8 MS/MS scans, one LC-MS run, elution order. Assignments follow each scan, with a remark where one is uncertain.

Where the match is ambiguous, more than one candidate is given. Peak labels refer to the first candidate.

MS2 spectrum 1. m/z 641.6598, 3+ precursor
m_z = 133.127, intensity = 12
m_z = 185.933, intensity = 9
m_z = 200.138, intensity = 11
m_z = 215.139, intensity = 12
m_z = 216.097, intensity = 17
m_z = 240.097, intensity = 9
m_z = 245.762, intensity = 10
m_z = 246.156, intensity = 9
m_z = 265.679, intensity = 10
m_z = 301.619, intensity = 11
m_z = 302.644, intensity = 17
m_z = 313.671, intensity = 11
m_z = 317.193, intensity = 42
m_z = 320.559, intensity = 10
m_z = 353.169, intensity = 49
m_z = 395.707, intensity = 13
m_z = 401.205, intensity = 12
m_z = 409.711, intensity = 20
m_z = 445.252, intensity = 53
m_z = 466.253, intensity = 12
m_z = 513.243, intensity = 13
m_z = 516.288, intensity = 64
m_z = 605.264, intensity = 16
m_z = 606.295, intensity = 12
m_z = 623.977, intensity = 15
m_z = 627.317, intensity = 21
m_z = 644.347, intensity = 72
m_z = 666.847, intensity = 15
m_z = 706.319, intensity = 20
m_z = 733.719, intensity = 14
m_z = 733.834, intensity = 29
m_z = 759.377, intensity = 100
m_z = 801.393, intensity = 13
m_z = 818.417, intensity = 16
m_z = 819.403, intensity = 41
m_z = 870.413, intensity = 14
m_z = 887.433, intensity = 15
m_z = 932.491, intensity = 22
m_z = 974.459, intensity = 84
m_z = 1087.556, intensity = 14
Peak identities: y2 +AR at 246.156; y3 +A at 317.193; y4 +Q at 445.252; y5 +A at 516.288; y6 +Q at 644.347; y7 +D at 759.377; y8 +Q at 887.433; y9 +S at 974.459; y10 +L at 1087.556; y6-NH3 at 627.317; y8-NH3 at 870.413; b2-H2O at 240.097; b5-NH3 at 605.264; b5-H2O 2+ at 302.644; b6-NH3 at 706.319; b6-H2O 2+ at 353.169; b7-H2O at 818.417; b7-NH3 at 819.403; b7-H2O 2+ at 409.711; b8-NH3 at 932.491; b8-H2O 2+ at 466.253; int. TL at 215.139; int. SQ at 216.097
Best candidate: QEQVHTLLSQDQAQAAR
Confidence: 0.99
Runners-up: n/a
Formula: C79H131N27O29; Matched intensity: 77%

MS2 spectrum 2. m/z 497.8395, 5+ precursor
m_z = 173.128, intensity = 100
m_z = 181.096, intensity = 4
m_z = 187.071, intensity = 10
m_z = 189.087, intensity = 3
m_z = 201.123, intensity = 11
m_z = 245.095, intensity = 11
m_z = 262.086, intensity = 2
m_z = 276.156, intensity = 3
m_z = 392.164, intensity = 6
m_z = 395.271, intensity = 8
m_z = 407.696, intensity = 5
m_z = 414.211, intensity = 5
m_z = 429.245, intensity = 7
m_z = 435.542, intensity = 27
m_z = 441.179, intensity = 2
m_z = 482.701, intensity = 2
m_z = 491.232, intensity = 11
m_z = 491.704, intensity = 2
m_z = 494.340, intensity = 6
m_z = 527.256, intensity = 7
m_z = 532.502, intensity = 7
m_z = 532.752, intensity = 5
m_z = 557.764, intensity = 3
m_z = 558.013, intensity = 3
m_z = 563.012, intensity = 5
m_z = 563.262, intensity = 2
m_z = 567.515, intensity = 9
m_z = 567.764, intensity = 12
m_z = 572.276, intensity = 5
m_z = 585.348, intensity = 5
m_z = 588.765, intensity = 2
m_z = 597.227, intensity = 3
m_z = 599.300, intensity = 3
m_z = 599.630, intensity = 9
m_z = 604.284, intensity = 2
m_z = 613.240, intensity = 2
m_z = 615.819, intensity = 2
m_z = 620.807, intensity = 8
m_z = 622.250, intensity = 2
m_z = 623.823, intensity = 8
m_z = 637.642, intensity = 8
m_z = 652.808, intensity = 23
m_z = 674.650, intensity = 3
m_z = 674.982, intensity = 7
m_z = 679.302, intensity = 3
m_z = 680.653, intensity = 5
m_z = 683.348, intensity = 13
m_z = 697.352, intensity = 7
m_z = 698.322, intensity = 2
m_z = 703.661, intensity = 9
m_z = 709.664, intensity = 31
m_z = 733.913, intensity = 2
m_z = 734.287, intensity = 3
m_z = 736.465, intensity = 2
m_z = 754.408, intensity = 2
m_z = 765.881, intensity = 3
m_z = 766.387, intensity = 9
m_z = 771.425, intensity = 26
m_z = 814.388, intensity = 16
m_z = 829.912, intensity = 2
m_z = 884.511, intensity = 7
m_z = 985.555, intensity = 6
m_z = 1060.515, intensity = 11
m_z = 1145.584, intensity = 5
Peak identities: y4 at 429.245; y5 +R at 585.348; y6 +W at 771.425; y7 +I at 884.511; y8 +T at 985.555; y9 +C(cam) at 1145.584; y10 2+ +T at 623.823; y11 2+ +F at 697.352; y12 2+ +H at 765.881; y13 2+ +Q at 829.912; y14 3+ +H at 599.300; y15 3+ +D at 637.642; y16 3+ +E at 680.653; y17 3+ +S at 709.664; b2 +SL at 201.123; a2 at 173.128; int. TS at 189.087; int. TC(cam) at 262.086
Best candidate: SLGTSEDHQHFTC(cam)TIWRPQGK
Confidence: 0.99
Runners-up: n/a
Formula: C107H161N33O34S; Matched intensity: 44%

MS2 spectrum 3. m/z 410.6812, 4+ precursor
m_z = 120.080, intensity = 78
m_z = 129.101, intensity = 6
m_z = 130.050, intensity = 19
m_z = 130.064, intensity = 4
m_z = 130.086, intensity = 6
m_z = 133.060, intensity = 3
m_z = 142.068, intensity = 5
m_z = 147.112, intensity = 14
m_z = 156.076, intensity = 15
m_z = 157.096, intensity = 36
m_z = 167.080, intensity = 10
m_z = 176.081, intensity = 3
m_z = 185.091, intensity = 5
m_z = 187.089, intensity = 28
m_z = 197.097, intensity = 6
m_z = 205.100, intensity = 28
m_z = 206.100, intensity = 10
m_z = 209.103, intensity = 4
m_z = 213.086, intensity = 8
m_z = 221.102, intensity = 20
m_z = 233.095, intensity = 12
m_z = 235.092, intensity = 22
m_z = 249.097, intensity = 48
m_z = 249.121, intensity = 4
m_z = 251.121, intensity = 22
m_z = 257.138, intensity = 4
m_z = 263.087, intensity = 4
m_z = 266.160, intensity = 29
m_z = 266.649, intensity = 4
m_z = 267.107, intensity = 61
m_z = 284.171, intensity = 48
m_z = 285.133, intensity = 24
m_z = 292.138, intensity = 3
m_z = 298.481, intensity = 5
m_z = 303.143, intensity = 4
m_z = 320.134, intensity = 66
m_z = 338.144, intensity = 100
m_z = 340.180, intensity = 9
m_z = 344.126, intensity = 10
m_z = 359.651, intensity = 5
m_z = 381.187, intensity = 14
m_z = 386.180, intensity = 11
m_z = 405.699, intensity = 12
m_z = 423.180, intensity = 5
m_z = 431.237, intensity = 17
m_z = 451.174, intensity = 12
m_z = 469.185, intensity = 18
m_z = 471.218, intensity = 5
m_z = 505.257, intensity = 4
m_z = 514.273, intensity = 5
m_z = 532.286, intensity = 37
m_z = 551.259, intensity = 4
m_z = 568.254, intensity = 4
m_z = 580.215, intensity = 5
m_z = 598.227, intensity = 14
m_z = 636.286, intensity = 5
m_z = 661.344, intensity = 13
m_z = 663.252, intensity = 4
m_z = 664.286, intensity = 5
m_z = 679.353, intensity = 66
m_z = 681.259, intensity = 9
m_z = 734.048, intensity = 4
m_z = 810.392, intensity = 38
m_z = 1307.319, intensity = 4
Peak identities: y1 +K at 147.112; y2 +H at 284.171; y3 +F at 431.237; y4 +T at 532.286; y4 2+ at 266.649; y5 +F at 679.353; y5 2+ at 340.180; y6 +M at 810.392; y6 2+ at 405.699; y7 2+ +M at 471.218; b2 +EH at 267.107; b3 +A at 338.144; b4 +M at 469.185; b4 2+ at 235.092; b5 +E at 598.227; y1-H2O at 129.101; y1-NH3 at 130.086; y2-H2O at 266.160; y4-H2O at 514.273; y5-H2O at 661.344; b2-H2O at 249.097; b3-H2O at 320.134; b4-H2O at 451.174; b5-H2O at 580.215; b6-H2O at 681.259; int. TM-CO at 205.100; int. HA at 209.103; int. TM at 233.095; int. FT at 249.121; int. FH-CO at 257.138; int. MM at 263.087; int. FH at 285.133; int. TFH at 386.180; immonium F at 120.080
Best candidate: EHAMETMMFTFHK
Confidence: 0.99
Runners-up: n/a
Formula: C72H106N18O20S3; Matched intensity: 75%

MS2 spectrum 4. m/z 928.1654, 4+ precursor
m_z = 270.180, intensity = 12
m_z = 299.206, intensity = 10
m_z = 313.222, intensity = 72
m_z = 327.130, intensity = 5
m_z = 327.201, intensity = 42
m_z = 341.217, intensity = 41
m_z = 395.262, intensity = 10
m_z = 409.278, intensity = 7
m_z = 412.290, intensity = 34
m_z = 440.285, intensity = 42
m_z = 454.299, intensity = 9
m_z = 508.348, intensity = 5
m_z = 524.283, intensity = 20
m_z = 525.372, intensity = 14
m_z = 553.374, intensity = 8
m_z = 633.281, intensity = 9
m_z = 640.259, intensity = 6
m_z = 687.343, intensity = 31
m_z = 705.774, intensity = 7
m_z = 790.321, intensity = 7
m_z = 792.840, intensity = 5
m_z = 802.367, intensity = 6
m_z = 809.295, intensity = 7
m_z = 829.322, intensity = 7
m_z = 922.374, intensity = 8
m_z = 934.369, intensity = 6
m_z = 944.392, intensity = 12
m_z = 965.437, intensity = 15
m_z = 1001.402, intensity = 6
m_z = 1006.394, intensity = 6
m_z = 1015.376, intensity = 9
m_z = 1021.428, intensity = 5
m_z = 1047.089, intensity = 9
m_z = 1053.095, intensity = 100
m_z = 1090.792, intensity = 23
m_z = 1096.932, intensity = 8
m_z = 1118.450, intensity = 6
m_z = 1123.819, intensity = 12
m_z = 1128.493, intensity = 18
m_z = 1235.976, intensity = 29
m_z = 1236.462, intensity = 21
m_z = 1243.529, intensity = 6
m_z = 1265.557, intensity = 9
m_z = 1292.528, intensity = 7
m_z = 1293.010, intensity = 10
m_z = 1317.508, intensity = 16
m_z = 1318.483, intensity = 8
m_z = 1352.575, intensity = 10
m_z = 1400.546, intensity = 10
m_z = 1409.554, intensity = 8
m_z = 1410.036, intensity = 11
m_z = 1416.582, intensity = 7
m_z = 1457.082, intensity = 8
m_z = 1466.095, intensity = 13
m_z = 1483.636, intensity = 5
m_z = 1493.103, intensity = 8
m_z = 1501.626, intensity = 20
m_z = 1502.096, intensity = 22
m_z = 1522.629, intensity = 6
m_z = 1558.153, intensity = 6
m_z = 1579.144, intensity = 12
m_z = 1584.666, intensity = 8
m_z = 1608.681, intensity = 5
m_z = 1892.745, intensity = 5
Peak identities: y5 at 524.283; y6 +Y at 687.343; y7 +D at 802.367; y8 +Y at 965.437; y9 +Y at 1128.493; y10 +H at 1265.557; y10 2+ at 633.281; y11 +S at 1352.575; y12 +M at 1483.636; y13 +T at 1584.666; y13 2+ at 792.840; y18 2+ at 1118.450; y20 2+ +HL at 1243.529; y23 3+ +GQC(cam) at 944.392; y26 2+ +PND at 1579.144; y26 3+ at 1053.095; y27 3+ +L at 1090.792; y28 3+ +V at 1123.819; b4 at 341.217; b5 +V at 440.285; b6 +L at 553.374; a4 at 313.222; a5 at 412.290; a6 at 525.372; int. GIV at 270.180; int. PND at 327.130; int. GGIV at 327.201
Best candidate: LGGIVLPNDGQC(cam)HLENNMYTMSHYYDYPSIAH
Confidence: 0.90
Runners-up: n/a
Formula: C163H237N43O51S3; Matched intensity: 62%

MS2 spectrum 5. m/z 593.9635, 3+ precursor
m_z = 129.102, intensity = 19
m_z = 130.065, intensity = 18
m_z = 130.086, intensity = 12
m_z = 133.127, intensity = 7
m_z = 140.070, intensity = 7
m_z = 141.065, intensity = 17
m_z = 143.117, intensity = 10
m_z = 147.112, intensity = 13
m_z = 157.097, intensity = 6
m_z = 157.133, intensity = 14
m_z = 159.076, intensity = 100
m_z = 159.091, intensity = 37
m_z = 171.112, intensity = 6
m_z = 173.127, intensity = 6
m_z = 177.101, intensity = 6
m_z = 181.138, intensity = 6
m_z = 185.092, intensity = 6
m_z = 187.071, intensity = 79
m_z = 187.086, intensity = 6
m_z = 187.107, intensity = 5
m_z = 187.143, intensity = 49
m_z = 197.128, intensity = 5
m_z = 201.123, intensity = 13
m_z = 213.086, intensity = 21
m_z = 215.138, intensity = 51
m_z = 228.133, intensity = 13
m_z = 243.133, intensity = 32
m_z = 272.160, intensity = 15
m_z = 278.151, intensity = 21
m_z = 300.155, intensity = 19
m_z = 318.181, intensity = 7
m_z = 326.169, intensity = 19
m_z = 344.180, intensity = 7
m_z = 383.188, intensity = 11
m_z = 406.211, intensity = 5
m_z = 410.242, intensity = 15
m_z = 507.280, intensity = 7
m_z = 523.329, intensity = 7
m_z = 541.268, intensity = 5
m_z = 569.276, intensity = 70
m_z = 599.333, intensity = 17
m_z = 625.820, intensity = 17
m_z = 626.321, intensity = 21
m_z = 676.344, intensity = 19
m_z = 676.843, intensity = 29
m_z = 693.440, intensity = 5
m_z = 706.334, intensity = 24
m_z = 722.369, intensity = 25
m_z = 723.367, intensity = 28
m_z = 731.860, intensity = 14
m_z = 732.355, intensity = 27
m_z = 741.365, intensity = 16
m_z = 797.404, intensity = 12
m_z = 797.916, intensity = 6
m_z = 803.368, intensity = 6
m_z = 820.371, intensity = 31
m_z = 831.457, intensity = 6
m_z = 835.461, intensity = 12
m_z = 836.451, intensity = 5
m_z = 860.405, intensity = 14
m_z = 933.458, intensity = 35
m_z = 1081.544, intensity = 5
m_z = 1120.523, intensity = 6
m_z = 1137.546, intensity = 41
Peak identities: y1 +K at 147.112; y2 +M at 278.151; y3 +Q at 406.211; y4 +Y at 569.276; y5 +H at 706.334; y6 +N at 820.371; y7 +L at 933.458; y9 +GF at 1137.546; y10 2+ +L at 625.820; y11 2+ +T at 676.344; y13 2+ +LE at 797.404; b2 +DA at 187.071; b3 +L at 300.155; y1-H2O at 129.102; y1-NH3 at 130.086; y9-NH3 at 1120.523; y12-H2O 2+ at 731.860; y12-NH3 2+ at 732.355; a2 at 159.076; a3 at 272.160; int. LG-CO at 143.117; int. LG at 171.112; int. TL-CO at 187.143; int. TL-H2O at 197.128; int. TL at 215.138; int. LN at 228.133; int. LE at 243.133; int. LGF at 318.181; int. LET-H2O at 326.169; int. LET at 344.180; y10 2+ M+1 at 626.321; y11 2+ M+1 at 676.843
Best candidate: DALETLGFLNHYQMK
Confidence: 0.99
Runners-up: n/a
Formula: C80H122N20O24S; Matched intensity: 69%

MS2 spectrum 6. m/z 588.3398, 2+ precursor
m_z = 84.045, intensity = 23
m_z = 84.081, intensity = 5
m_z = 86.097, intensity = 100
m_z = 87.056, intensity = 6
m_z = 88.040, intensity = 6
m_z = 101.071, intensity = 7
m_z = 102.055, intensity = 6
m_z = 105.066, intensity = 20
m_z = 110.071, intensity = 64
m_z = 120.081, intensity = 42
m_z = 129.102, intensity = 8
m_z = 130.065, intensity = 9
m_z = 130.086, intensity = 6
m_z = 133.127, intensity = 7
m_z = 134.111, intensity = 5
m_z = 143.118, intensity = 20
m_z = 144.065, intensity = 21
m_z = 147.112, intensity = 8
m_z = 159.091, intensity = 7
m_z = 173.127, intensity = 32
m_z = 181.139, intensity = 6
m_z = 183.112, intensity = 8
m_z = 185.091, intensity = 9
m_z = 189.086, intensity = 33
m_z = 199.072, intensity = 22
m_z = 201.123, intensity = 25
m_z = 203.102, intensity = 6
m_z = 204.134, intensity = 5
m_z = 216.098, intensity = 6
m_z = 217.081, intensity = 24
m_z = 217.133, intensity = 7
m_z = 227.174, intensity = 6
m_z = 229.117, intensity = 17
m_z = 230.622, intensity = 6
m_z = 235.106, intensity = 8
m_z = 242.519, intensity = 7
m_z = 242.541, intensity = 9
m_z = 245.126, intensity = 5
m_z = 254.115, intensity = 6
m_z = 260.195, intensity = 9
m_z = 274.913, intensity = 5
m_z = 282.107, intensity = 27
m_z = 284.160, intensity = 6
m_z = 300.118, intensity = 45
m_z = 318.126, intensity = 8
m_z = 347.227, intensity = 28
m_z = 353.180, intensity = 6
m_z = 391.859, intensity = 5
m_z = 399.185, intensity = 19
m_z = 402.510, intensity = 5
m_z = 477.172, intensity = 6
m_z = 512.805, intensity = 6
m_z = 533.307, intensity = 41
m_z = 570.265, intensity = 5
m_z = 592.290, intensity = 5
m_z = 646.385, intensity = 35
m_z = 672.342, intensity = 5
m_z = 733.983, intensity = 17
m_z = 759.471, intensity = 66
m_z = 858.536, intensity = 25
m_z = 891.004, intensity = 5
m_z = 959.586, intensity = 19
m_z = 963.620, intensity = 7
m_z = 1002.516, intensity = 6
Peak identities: y1 +K at 147.112; y2 +L at 260.195; y3 +S at 347.227; y4 +W at 533.307; y5 +I at 646.385; y6 +L at 759.471; y7 +V at 858.536; y8 +T at 959.586; b2 +DT at 217.081; b3 +T at 318.126; y1-H2O at 129.102; y1-NH3 at 130.086; b2-H2O at 199.072; b3-H2O at 300.118; b4-H2O at 399.185; a1 at 88.040; a2 at 189.086; int. TV-CO at 173.127; int. TV-H2O at 183.112; int. TT-H2O at 185.091; int. TV at 201.123; int. TT at 203.102; int. LI at 227.174; immonium K-NH3 at 84.081; immonium L/I at 86.097; immonium W at 159.091
Best candidate: DTTVLIWSLK
Confidence: 0.99
Runners-up: n/a
Formula: C55H90N12O16; Matched intensity: 59%

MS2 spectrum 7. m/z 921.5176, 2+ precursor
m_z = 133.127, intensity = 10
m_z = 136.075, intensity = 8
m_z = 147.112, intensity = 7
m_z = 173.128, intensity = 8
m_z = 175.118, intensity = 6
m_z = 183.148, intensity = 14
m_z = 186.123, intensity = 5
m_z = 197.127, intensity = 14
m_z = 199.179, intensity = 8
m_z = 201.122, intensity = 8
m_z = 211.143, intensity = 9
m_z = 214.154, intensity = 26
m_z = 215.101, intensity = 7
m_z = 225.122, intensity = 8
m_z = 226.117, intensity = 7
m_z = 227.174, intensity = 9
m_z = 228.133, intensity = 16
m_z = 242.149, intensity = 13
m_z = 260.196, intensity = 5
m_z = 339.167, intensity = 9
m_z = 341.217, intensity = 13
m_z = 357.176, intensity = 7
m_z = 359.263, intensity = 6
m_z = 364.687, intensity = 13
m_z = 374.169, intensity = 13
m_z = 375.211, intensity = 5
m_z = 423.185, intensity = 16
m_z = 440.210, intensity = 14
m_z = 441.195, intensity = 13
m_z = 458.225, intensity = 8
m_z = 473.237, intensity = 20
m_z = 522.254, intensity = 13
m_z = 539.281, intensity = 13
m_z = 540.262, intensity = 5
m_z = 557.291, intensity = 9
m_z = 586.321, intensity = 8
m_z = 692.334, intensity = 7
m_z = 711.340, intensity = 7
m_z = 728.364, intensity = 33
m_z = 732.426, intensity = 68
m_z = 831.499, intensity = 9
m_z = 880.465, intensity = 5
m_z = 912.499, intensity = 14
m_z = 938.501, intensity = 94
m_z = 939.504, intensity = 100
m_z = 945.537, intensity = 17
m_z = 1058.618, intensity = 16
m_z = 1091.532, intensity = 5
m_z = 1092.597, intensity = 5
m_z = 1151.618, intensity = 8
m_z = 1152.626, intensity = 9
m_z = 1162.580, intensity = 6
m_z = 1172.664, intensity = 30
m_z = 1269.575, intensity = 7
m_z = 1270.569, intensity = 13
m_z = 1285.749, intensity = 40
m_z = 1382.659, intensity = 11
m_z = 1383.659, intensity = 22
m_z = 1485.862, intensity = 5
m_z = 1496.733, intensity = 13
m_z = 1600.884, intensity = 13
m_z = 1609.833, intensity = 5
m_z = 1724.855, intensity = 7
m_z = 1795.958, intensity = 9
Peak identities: y1 +K at 147.112; y2 +I at 260.196; y3 +V at 359.263; y6 +PFE at 732.426; y7 +V at 831.499; y8 +N at 945.537; y9 +L at 1058.618; y10 +N at 1172.664; y11 +I at 1285.749; y13 +TV at 1485.862; y14 +D at 1600.884; b2 +QI at 242.149; b3 +D at 357.176; b4 +T at 458.225; b5 +V at 557.291; b2-NH3 at 225.122; b3-H2O at 339.167; b4-H2O at 440.210; b4-NH3 at 441.195; b5-H2O at 539.281; b5-NH3 at 540.262; b8-NH3 at 880.465; b10-H2O at 1092.597; a2 at 214.154; int. INL at 341.217; int. PFE at 374.169; int. VPFE at 473.237; int. PFEVI at 586.321
Best candidate: QIDTVINLNVPFEVIK
Confidence: 0.99
Runners-up: n/a
Formula: C85H140N20O25; Matched intensity: 43%

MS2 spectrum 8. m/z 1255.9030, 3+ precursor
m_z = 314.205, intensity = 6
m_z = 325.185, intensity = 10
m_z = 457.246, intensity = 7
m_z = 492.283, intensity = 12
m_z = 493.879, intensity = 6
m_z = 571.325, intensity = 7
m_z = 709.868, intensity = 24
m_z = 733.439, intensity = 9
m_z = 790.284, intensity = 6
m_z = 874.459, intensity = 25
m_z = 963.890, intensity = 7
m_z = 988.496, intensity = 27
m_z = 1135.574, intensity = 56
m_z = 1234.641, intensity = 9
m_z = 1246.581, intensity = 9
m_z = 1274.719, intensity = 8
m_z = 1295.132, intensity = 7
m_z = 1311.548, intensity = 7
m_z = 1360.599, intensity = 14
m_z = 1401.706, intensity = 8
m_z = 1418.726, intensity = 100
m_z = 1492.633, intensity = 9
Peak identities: y4 at 492.283; y8 at 874.459; y9 +N at 988.496; y10 +F at 1135.574; y11 +V at 1234.641; y13 +PS at 1418.726; y13 2+ at 709.868; b12 at 1311.548; y13-NH3 at 1401.706; int. PNL at 325.185
Best candidate: SYDNYEGSAPNLFVWNDMNEPSVFNGPEVTMLK isolated at M+1
Confidence: 0.50
Runners-up: something unlisted (0.50)

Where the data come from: Taxon: Homo sapiens. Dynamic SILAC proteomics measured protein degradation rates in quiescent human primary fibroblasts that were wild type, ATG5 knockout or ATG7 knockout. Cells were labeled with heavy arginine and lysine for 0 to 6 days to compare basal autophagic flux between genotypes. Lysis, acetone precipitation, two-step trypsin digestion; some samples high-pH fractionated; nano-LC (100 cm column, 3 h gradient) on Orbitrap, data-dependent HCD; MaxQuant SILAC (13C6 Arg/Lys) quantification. The sample: strain: HCA2-hTert; material: primary fibroblasts; genotype: wild type; treatment: heavy SILAC labeling (13C6 Arg, 13C6 Lys); time: 4 days of labeling; medium: SILAC MEM with 15% dialyzed FBS; setting: confluent quiescent culture; fraction: 6. Method used for fragmentation: HCD.